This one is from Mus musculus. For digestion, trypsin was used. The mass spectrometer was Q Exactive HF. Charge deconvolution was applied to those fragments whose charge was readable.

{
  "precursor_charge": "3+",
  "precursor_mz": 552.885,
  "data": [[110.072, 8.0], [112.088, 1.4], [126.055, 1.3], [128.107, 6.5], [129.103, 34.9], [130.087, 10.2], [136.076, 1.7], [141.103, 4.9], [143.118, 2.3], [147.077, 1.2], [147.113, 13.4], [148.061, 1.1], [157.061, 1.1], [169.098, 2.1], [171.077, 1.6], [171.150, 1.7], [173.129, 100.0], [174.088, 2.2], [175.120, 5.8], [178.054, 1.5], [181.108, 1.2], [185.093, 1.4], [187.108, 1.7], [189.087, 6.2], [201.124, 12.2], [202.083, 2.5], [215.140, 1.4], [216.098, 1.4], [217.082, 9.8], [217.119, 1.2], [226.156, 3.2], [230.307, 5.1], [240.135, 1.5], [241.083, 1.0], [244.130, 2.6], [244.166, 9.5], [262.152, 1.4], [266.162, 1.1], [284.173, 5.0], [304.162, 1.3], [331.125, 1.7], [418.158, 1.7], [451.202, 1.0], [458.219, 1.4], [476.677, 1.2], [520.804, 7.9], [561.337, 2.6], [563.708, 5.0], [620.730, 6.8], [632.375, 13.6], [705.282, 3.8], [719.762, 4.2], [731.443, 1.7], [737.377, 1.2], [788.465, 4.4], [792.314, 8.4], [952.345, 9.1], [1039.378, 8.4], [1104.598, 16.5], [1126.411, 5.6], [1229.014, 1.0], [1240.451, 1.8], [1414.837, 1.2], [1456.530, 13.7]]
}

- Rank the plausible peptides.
  SISENSSC[Carbamidomethyl]SSC[Carbamidomethyl]C[Propionamide]HK [0.90]

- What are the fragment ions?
  imm H at 110.072, y1-H2O at 129.103, y1-NH3 at 130.087, y1 at 147.113, a2 at 173.129, internal NS-CO at 174.088, internal SE-CO at 189.087, b2 at 201.124, internal NS at 202.083, internal SE at 217.082, y2-H2O at 266.162, y2 at 284.173, internal SEN at 331.125, internal SENS at 418.158, y3 at 458.219, y7++ at 476.677, y9++ at 563.708, y10++ at 620.730, y5 at 705.282, y12-H2O++ at 719.762, y6 at 792.314, y7 at 952.345, y8 at 1039.378, y9 at 1126.411, y10 at 1240.451, y12 at 1456.530

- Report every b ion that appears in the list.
  b2.

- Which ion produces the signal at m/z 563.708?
  m/z 563.708 represents y9++, namely the last 9 residues (SSCSSCCHK), charge 2+.

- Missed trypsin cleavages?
  The peptide contains none.

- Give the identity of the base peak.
  The peak at m/z 173.129 is assigned to a2, which represents the first 2 residues (SI), charge 1+, minus CO.